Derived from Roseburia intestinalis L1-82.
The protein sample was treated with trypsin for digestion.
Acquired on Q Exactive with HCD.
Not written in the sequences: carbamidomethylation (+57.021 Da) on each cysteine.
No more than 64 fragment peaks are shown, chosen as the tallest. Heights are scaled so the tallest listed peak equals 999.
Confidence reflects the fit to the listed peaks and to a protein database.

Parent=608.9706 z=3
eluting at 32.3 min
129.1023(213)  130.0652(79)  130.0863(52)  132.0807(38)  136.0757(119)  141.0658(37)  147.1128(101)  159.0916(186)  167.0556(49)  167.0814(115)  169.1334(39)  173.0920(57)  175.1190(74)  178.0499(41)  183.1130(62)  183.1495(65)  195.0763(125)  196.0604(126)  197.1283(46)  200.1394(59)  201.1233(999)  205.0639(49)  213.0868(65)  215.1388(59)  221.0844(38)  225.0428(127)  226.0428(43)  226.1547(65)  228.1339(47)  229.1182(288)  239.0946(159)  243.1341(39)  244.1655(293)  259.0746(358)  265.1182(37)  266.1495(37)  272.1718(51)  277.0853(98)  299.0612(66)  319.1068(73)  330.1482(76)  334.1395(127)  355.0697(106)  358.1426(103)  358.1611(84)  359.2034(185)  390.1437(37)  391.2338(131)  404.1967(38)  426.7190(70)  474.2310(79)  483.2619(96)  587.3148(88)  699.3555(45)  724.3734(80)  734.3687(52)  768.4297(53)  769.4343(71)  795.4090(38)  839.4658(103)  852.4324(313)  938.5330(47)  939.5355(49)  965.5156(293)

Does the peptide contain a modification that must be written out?
Yes: oxidation on M6.

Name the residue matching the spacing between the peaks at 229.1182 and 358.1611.
The interval measures 129.0429 and matches glutamate (E), residue mass 129.0426.

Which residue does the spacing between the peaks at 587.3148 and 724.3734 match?
They sit 137.0586 apart, and that matches histidine (H) (residue mass 137.0589).

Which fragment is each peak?
y1: 175.1190
y2: 272.1718
y3: 359.2034
y4: 474.2310
y5: 587.3148
y6: 724.3734
y7: 795.4090
y8: 852.4324
y8^2: 426.7190
y9: 965.5156
y9^2: 483.2619
y14^2: 734.3687
b2: 229.1182
b3: 358.1611
a2: 201.1233
int. GM[Oxidation]N: 319.1068
int. AGM[Oxidation]N: 390.1437

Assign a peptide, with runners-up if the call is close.
DLEAGM[Oxidation]NILGAHIDSPR
ID confidence: 0.99
Alternatives: none

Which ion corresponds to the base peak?
The signal at m/z 201.1233 corresponds to a2, namely the first 2 residues (DL), charge 1+, minus CO.